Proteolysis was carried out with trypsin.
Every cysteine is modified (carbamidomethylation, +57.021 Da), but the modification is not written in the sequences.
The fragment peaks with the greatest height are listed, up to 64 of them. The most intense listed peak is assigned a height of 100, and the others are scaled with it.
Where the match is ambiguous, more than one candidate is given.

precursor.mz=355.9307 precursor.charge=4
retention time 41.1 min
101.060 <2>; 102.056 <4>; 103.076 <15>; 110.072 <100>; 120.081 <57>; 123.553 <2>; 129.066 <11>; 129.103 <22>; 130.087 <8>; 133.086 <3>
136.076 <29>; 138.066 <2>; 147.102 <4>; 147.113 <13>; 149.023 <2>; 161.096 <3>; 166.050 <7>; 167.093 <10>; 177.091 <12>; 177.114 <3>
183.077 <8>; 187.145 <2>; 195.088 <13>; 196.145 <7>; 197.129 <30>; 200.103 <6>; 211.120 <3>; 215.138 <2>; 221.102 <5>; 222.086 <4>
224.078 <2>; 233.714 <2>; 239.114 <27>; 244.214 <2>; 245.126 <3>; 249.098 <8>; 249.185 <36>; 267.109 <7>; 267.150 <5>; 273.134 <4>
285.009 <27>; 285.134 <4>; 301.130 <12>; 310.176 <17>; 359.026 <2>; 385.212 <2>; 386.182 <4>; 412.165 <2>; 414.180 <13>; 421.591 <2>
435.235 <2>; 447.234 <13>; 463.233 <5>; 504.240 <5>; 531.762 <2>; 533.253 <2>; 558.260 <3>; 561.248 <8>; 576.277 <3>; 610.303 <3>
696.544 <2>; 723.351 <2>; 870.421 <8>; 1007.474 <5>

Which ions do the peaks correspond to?
y1+ 147.113 | y2+ 310.176 | y3+ 447.234 | y4+ 576.277 | y5+ 723.351 | y6+ 870.421 | y7+ 1007.474 | y7++ 504.240 | b2+ 200.103 | y1-H2O+ 129.103 | y1-NH3+ 130.087 | b2-NH3+ 183.077 | int. IT-CO 187.145 | int. IT-H2O 197.129 | int. TH-CO 211.120 | int. IT 215.138 | int. TH-H2O 221.102 | int. TH 239.114 | int. EH-H2O 249.098 | int. EH 267.109 | int. HY-CO 273.134 | int. HF 285.134 | int. HY 301.130 | int. THF 386.182 | int. FEH 414.180 | int. THFF 533.253 | int. HFFE 561.248 | imm. E 102.056 | imm. H 110.072 | imm. F 120.081 | imm. Y 136.076

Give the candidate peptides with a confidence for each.
1) AQITHFFEHYK: firm

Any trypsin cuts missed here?
Missed cleavages: none.

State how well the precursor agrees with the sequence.
Against the calculated m/z of 355.9307, the error is +0.1 ppm.